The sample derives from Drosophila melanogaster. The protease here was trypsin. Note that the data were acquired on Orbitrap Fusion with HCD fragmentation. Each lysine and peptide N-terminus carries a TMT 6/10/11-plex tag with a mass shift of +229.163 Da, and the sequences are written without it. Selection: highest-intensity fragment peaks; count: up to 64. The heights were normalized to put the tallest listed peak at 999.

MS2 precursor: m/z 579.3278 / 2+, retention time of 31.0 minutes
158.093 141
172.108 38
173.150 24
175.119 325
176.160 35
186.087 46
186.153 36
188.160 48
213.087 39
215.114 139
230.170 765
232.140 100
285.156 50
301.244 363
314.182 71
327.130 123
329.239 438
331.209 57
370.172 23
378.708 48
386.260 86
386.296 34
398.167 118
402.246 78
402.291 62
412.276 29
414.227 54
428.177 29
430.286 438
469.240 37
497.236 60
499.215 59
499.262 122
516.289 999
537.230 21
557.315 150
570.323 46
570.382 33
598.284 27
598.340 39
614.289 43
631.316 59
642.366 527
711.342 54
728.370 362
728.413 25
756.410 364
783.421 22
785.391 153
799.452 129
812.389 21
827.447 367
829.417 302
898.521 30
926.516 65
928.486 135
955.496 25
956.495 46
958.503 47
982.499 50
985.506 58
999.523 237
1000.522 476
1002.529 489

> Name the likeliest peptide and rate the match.
VTPDNAVGR (confidence 99%)

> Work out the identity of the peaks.
y1-NH3 = 158.093; y1 = 175.119; int(NA) = 186.087; int(PD) = 213.087; y2-NH3 = 215.114; intact tag = 230.170; y2 = 232.140; int(NAV) = 285.156; a1 = 301.244; y3-NH3 = 314.182; int(PDN) = 327.130; b1 = 329.239; y3 = 331.209; int(PDNA) = 398.167; y4 = 402.246; a2 = 402.291; b2-H2O = 412.276; int(TPDN) = 428.177; b2 = 430.286; int(PDNAV) = 497.236; y5-NH3 = 499.262; y5 = 516.289; prec-H2O++ = 570.323; y6-NH3 = 614.289; y6 = 631.316; b4 = 642.366; y7-NH3 = 711.342; y7 = 728.370; a5 = 728.413; b5 = 756.410; a6 = 799.452; y8-NH3 = 812.389; b6 = 827.447; y8 = 829.417; a7 = 898.521; b7 = 926.516